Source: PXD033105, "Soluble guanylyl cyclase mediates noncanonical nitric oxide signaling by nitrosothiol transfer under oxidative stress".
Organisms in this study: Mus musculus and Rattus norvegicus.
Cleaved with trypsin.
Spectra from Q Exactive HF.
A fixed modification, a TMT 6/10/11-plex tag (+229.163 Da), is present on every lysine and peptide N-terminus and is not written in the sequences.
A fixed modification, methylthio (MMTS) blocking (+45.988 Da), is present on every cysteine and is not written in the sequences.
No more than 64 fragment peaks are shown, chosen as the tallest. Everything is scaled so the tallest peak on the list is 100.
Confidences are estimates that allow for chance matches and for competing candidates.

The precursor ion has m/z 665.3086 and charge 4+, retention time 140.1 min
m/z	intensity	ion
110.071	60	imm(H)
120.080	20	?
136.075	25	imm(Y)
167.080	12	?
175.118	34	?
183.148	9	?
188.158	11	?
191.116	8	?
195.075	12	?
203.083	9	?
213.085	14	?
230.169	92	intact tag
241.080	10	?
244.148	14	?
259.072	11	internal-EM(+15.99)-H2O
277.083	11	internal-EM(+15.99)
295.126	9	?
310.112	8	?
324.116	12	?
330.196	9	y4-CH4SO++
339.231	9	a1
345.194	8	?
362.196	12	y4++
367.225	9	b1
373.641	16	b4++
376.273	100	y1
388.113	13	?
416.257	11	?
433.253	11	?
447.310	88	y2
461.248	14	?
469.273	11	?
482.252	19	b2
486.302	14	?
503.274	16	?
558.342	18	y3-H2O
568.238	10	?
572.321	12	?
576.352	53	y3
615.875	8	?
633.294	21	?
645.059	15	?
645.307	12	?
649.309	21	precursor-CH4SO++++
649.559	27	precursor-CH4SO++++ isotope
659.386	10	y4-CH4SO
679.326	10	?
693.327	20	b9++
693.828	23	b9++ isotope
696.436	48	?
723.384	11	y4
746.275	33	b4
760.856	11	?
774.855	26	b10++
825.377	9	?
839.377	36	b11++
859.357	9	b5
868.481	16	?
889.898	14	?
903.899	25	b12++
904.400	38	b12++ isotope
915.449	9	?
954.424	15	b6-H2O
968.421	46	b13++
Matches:
  HDCDLLREQYEEEM(+15.99)EAK (0.99)
Mods: oxidation on M14 | Formula: C105[13C]8H178N26[15N]2O39S3 | Theoretical neutral mass: 2657.2177 Da | Precursor error: -4.7 ppm | Intensity explained: 65% | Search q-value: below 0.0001 | Residues whose order the peaks leave open: C3-D4, L6-Q9